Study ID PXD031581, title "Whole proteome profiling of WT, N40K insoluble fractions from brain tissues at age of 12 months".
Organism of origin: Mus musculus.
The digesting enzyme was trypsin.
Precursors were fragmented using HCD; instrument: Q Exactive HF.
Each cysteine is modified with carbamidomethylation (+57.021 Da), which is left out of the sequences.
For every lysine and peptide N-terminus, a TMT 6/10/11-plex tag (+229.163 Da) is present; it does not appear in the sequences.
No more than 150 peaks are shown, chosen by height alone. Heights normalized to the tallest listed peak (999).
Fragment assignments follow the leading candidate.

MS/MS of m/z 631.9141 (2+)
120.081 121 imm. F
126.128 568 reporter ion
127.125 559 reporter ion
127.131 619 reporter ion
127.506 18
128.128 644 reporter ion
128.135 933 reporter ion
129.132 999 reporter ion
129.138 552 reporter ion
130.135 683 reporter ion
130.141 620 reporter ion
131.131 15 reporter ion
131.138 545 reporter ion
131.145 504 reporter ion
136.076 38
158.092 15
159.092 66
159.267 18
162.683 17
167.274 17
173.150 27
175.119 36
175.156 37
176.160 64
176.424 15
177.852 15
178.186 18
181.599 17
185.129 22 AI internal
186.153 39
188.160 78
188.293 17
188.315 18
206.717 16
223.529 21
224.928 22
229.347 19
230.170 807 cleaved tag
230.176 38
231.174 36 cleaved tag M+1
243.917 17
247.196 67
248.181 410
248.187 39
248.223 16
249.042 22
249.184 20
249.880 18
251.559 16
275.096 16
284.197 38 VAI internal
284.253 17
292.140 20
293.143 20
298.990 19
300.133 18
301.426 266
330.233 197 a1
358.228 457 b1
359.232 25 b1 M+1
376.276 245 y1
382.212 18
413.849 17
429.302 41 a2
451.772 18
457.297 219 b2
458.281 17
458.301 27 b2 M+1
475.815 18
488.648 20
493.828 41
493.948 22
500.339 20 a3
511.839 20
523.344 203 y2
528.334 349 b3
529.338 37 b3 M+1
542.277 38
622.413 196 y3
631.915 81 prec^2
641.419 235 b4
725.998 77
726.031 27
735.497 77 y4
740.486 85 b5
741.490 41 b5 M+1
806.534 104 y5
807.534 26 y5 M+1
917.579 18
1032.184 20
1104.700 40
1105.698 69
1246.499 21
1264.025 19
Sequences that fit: {"QVAIVFK": "99%"}
Modified residues: only the fixed ones | Precursor mass error: -2.2 ppm | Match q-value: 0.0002 | Precursor neutral mass: 1261.814 Da